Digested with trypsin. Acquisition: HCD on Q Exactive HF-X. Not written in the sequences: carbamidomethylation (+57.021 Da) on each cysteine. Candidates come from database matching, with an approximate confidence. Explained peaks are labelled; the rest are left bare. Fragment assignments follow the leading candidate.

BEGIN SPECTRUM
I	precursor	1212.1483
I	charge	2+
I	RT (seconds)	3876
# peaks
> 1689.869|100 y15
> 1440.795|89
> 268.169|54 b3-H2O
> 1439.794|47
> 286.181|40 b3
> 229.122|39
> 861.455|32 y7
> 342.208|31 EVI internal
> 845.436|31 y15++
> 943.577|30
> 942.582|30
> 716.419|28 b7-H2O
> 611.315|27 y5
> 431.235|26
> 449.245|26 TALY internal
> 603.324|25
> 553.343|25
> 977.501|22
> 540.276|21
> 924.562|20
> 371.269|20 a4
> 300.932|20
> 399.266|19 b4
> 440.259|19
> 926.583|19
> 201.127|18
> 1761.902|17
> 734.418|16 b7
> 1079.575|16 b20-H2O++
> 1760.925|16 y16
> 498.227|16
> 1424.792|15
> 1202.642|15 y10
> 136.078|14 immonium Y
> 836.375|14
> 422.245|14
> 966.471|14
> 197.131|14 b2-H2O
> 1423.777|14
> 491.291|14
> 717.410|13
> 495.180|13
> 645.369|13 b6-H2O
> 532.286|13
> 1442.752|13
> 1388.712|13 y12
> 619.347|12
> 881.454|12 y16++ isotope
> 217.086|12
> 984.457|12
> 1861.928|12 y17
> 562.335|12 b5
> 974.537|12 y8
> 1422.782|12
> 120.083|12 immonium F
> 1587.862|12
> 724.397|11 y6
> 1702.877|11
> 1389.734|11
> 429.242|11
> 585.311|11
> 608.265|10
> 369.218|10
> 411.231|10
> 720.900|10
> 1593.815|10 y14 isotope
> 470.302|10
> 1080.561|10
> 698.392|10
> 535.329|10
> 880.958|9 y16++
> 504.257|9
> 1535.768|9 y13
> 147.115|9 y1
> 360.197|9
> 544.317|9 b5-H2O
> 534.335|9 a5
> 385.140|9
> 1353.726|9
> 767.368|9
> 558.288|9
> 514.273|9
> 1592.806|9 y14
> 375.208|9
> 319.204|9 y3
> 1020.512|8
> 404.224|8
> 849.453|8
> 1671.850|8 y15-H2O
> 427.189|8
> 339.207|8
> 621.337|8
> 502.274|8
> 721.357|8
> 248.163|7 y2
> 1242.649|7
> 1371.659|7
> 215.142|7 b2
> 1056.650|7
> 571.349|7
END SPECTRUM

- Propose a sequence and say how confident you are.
  1) LTALYTAPGFADEVIHIYEATK, 0.99

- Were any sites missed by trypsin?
  Missed cleavages: none.

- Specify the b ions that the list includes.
  b2, b3, b4, b5 and b7.